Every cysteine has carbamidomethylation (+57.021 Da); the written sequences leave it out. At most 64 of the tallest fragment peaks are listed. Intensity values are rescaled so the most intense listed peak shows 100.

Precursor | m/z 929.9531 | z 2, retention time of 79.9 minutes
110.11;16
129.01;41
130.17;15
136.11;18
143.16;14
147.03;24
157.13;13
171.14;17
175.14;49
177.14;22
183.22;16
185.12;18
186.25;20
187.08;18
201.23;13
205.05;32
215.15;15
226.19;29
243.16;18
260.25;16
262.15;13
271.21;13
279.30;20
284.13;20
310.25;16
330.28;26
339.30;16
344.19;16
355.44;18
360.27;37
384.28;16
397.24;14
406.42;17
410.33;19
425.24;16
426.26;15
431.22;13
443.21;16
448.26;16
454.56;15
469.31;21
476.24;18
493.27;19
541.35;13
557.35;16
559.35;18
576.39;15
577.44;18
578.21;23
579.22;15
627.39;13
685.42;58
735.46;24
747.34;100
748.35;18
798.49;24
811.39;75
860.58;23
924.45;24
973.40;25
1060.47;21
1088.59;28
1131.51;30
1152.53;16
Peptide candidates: {"SGANYTLDLLPGTSFM(+15.99)R": "90%"}
Molecular formula: C81H127N21O27S
Theoretical neutral mass: 1857.8931 Da
Precursor error: -0.8 ppm
Intensity explained: 20%
Bond coverage: 7 of 16
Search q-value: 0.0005
From protein: UvsX protein (SPN3US_0216, G5DEV9)
Position in protein: 380-396
Order not fixed by the main ion series: S1-N4, T6-L7, D8-L9, P11-S14, F15-M16
Assigned peaks: [(136.11, "imm Y"), (157.13, "y1-H2O"), (175.14, "y1"), (330.28, "b4"), (469.31, "y3"), (476.24, "b5-NH3"), (493.27, "b5"), (811.39, "y7"), (924.45, "y8"), (1152.53, "y10")]

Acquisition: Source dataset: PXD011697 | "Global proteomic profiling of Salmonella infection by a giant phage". Source organism: Salmonella phage SPN3US. Sample details: material: cells; medium: M9CA medium with glucose. Protease: trypsin. The experiment used Orbitrap Fusion Lumos as its mass spectrometer. Low-resolution MS/MS; allow 0.5 m/z on fragment masses.